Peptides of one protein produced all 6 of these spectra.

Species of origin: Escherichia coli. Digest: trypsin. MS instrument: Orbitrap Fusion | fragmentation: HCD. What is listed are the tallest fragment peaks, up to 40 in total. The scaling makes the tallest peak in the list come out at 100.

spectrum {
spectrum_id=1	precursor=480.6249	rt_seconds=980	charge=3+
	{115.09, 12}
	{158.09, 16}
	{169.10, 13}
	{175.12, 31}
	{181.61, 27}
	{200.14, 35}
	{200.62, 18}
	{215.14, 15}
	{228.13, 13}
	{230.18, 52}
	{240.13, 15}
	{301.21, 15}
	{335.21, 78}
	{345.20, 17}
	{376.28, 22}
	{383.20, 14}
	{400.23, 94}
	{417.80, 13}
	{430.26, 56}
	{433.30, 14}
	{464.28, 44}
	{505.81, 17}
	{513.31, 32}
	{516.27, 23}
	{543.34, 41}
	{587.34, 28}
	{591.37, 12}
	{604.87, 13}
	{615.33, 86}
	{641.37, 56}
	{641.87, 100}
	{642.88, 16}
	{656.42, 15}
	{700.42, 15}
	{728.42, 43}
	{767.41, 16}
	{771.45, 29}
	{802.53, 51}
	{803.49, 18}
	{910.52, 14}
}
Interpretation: [TMT6plex]-AEILDRIPAGR [0.99]
Ion assignments: 175.12 y1, 400.23 y4, 200.62 y4++, 513.31 y5, 335.21 y6++, 505.81 y9++, 301.21 b1, 430.26 b2, 543.34 b3, 656.42 b4, 771.45 b5, 464.28 b6++, 604.87 b9++, 158.09 y1-NH3, 383.20 y4-NH3, 767.41 y7-NH3, 910.52 b6-NH3, 169.10 internal PA

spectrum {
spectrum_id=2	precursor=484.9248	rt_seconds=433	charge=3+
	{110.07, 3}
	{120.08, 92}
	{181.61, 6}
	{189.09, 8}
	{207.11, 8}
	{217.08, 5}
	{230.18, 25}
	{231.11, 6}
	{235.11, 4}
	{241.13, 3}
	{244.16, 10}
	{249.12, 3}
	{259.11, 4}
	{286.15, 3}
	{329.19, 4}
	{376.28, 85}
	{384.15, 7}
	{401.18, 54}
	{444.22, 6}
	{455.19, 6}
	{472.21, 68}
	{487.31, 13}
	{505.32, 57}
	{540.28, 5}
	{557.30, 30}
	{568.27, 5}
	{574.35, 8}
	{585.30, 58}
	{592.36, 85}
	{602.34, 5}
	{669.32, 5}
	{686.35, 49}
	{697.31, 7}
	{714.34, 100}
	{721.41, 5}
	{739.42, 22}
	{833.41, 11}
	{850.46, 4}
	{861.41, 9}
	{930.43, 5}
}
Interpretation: REDALEFSEK[TMT6plex] [0.99]
Ion assignments: 592.36 y3, 739.42 y4, 286.15 b2, 401.18 b3, 472.21 b4, 585.30 b5, 714.34 b6, 861.41 b7, 244.16 y2-H2O++, 721.41 y4-H2O, 850.46 y5-H2O, 384.15 b3-NH3, 455.19 b4-NH3, 568.27 b5-NH3, 697.31 b6-NH3, 930.43 b8-H2O, 444.22 a4, 557.30 a5, 686.35 a6, 833.41 a7, 189.09 internal SE-CO, 207.11 internal FS-CO, 217.08 internal SE, 235.11 internal FS, 120.08 imm F

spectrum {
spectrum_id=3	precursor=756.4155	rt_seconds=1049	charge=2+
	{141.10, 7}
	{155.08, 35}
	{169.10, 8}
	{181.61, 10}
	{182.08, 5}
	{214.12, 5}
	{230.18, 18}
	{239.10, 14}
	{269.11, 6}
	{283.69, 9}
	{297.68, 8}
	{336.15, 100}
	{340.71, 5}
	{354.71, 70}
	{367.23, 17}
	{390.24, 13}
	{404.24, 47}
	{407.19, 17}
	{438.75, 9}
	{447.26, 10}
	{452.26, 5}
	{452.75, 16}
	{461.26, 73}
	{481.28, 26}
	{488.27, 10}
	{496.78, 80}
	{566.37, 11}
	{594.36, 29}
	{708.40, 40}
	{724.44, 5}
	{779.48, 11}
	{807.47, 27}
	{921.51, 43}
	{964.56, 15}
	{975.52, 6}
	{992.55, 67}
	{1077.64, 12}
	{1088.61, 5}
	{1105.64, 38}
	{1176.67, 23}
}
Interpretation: [TMT6plex]-HNINVNAIAPGY [0.99]
Ion assignments: 182.08 y1, 239.10 y2, 336.15 y3, 407.19 y4, 367.23 b1, 481.28 b2, 594.36 b3, 708.40 b4, 807.47 b5, 921.51 b6, 461.26 b6++, 992.55 b7, 496.78 b7++, 1105.64 b8, 1176.67 b9, 452.26 b6-H2O++, 452.75 b6-NH3++, 975.52 b7-NH3, 488.27 b7-NH3++, 1088.61 b8-NH3, 566.37 a3, 779.48 a5, 964.56 a7, 1077.64 a8, 141.10 internal AP-CO, 155.08 internal PG, 169.10 internal AP, 214.12 internal NV

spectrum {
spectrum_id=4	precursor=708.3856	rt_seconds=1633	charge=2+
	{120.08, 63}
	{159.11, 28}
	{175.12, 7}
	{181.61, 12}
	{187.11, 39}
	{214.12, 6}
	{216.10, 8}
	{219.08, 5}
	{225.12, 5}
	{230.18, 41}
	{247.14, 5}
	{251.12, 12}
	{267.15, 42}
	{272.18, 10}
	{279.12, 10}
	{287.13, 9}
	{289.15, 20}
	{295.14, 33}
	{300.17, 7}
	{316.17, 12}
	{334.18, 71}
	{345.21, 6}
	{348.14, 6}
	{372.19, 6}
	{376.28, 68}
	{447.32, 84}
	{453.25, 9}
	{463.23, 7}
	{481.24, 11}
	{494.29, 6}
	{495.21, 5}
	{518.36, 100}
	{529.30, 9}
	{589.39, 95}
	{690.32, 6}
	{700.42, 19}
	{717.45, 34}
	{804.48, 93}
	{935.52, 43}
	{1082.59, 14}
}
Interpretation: SVFFMSQAAAK[TMT6plex] [0.99]
Ion assignments: 376.28 y1, 447.32 y2, 518.36 y3, 589.39 y4, 717.45 y5, 804.48 y6, 935.52 y7, 1082.59 y8, 187.11 b2, 334.18 b3, 481.24 b4, 700.42 y5-NH3, 316.17 b3-H2O, 463.23 b4-H2O, 159.11 a2, 453.25 a4, 214.12 internal AAA, 216.10 internal SQ, 219.08 internal MS, 247.14 internal VF, 251.12 internal FM-CO, 267.15 internal FF-CO, 279.12 internal FM, 287.13 internal SQA, 295.14 internal FF, 120.08 imm F

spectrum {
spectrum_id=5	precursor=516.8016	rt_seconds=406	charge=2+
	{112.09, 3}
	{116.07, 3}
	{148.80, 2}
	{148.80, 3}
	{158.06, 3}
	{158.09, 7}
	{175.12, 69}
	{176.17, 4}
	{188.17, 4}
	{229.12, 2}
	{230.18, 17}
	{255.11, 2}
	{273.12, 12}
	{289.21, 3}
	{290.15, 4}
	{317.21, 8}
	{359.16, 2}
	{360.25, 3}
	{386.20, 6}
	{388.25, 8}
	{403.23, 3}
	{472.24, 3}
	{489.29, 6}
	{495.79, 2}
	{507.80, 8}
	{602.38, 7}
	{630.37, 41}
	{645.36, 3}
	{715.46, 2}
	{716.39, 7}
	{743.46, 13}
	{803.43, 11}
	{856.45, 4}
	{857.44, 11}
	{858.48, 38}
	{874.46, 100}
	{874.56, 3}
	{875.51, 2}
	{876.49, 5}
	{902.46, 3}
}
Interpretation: [TMT6plex]-SAEILDR [0.98]
Ion assignments: 175.12 y1, 290.15 y2, 403.23 y3, 645.36 y5, 716.39 y6, 630.37 b4, 743.46 b5, 858.48 b6, 158.09 y1-NH3, 273.12 y2-NH3, 386.20 y3-NH3, 507.80 precursor-H2O++, 229.12 internal LD, 112.09 imm R-NH3

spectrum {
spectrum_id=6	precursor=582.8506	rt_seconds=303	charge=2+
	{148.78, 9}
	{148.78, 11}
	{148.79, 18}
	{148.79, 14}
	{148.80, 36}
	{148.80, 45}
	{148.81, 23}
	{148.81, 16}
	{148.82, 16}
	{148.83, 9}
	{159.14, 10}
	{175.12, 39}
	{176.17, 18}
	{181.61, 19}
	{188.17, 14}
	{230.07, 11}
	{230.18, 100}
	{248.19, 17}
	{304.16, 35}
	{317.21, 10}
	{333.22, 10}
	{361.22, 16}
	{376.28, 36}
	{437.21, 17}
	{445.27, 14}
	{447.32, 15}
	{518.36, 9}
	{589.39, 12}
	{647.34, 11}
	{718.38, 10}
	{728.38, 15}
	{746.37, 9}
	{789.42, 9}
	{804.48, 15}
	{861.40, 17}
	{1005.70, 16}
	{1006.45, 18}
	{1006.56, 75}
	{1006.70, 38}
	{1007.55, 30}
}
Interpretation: [TMT6plex]-MSQAAAK[TMT6plex] [0.99]
Ion assignments: 376.28 y1, 447.32 y2, 518.36 y3, 589.39 y4, 804.48 y6, 361.22 b1, 647.34 b4, 718.38 b5, 789.42 b6, 333.22 a1

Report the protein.
2-dehydro-3-deoxy-D-gluconate 5-dehydrogenase (kduD, P37769).

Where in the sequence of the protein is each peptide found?
REDALEFSEK (98-107), SVFFMSQAAAK (119-129), MSQAAAK (123-129), HNINVNAIAPGY (179-190), SAEILDR (206-212), AEILDRIPAGR (207-217).

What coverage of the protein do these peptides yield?
covered=45; length=253 residues; coverage=18%